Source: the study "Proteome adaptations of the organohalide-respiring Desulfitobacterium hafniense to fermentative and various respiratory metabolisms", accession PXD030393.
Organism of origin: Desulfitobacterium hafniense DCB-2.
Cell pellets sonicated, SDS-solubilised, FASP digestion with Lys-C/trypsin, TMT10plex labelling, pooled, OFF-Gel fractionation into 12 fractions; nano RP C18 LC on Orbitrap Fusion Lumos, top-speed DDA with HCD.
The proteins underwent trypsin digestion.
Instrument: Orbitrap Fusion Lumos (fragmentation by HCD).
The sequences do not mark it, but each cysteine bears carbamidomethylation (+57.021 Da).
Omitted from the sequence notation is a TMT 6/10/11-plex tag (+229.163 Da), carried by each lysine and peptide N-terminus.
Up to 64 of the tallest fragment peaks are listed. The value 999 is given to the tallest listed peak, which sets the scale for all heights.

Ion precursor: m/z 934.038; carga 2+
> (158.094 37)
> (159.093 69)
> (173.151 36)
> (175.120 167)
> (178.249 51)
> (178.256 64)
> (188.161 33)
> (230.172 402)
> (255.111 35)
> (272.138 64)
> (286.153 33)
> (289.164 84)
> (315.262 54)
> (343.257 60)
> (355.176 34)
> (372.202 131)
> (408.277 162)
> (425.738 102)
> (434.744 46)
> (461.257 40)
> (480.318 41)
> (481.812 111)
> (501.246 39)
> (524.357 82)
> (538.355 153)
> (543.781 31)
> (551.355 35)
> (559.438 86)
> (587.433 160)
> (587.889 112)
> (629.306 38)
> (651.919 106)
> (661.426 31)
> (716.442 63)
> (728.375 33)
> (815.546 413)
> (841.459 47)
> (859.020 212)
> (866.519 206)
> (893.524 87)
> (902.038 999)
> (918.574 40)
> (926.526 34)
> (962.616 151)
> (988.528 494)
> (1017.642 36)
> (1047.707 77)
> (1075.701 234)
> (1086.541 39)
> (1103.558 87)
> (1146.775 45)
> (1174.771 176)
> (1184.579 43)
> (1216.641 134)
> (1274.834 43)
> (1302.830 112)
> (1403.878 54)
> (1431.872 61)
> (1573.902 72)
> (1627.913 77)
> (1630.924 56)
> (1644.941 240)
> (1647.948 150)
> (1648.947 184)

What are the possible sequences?
KLDFLVQEM[+15.9949]NR (99%)

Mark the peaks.
158.094 [y1-NH3], 175.120 [y1], 230.172 [whole tag], 272.138 [y2-NH3], 289.164 [y2], 372.202 [y3-CH4SO], 501.246 [y4-CH4SO], 538.355 [b5²⁺], 559.438 [a1], 587.433 [b1], 587.889 [b6²⁺], 629.306 [y5-CH4SO], 651.919 [b7²⁺], 716.442 [b8²⁺], 728.375 [y6-CH4SO], 815.546 [b3], 841.459 [y7-CH4SO], 902.038 [p-CH4SO²⁺], 962.616 [b4], 988.528 [y8-CH4SO], 1047.707 [a5], 1075.701 [b5], 1103.558 [y9-CH4SO], 1146.775 [a6], 1174.771 [b6], 1216.641 [y10-CH4SO], 1274.834 [a7], 1302.830 [b7], 1403.878 [a8], 1431.872 [b8]

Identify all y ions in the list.
y1 and y2.

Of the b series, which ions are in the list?
b1, b3, b4, b5, b6, b7 and b8.

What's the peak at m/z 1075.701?
For m/z 1075.701, the assignment is b5: the first 5 residues (KLDFL), charge 1+.

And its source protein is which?
YicC family protein (Dhaf_3896, B8FSC4), residues 243 to 253.